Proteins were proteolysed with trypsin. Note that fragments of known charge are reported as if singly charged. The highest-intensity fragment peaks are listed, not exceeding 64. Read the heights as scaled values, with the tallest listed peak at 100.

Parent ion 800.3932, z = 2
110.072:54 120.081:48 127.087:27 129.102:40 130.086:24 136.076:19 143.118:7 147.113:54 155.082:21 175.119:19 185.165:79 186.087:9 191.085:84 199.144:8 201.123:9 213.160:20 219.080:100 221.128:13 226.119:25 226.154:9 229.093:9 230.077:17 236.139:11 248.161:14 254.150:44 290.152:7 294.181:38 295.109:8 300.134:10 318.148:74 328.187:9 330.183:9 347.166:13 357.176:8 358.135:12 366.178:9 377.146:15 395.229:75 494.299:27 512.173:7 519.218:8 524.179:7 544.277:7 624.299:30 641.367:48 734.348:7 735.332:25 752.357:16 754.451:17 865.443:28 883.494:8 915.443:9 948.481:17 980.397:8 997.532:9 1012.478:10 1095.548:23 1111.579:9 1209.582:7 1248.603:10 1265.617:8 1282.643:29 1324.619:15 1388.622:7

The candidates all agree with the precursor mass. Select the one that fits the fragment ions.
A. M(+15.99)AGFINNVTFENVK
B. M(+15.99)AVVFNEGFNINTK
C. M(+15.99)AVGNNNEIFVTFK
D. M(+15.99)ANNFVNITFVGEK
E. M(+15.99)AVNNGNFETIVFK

Answer C: M(+15.99)AVGNNNEIFVTFK. Matches among the b and y ions: 2 for A, 5 for B, 12 for C, 3 for D and 7 for E.

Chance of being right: 0.99
Marked peaks: 120.081 -> immonium F | 129.102 -> y(1)-H2O+ | 130.086 -> y(1)-NH3+ | 147.113 -> y(1)+ | 155.082 -> b(2)-CH4SO+ | 191.085 -> a(2)+ | 201.123 -> internal VT | 219.080 -> b(2)+ | 229.093 -> internal NN | 254.150 -> b(3)-CH4SO+ | 290.152 -> a(3)+ | 294.181 -> y(2)+ | 300.134 -> b(3)-H2O+ | 318.148 -> b(3)+ | 357.176 -> internal NEI | 358.135 -> internal NNE | 395.229 -> y(3)+ | 494.299 -> y(4)+ | 641.367 -> y(5)+ | 754.451 -> y(6)+ | 883.494 -> y(7)+ | 997.532 -> y(8)+ | 1111.579 -> y(9)+ | 1265.617 -> y(11)-NH3+ | 1282.643 -> y(11)+